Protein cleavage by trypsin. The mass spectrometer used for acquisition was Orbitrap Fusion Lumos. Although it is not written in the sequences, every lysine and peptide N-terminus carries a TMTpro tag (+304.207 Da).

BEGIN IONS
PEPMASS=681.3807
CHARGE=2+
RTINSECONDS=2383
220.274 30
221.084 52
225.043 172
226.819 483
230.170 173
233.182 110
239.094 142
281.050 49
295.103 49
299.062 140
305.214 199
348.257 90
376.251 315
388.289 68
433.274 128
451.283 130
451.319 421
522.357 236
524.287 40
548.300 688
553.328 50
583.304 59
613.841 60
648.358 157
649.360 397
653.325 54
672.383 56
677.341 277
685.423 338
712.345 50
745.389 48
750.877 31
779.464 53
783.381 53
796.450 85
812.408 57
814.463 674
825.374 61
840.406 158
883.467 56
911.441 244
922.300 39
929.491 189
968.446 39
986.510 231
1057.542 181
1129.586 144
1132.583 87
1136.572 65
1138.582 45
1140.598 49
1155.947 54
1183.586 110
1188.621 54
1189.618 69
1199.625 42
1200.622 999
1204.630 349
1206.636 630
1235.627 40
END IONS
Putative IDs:
  AGN[Deamidated]EYAK | confident
Modifications: deamidation on N3; Molecular formula: C48[13C]14H98N10[15N]4O19; Theoretical neutral mass: 1360.7484 Da; Explained intensity: 43%; Bonds covered: 6 of 6; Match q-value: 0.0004
Peak annotations: 548.300 is b3+, 814.463 is y4+, 451.319 is y1+, 685.423 is y3+, 376.251 is b1+, 677.341 is b4+, 911.441 is b6+, 522.357 is y2+, 986.510 is y6+, 305.214 is tag ion, 929.491 is y5+, 840.406 is b5+, 433.274 is b2+, 348.257 is a1+, 796.450 is y4-H2O+, 812.408 is a5+, 672.383 is prec-H2O++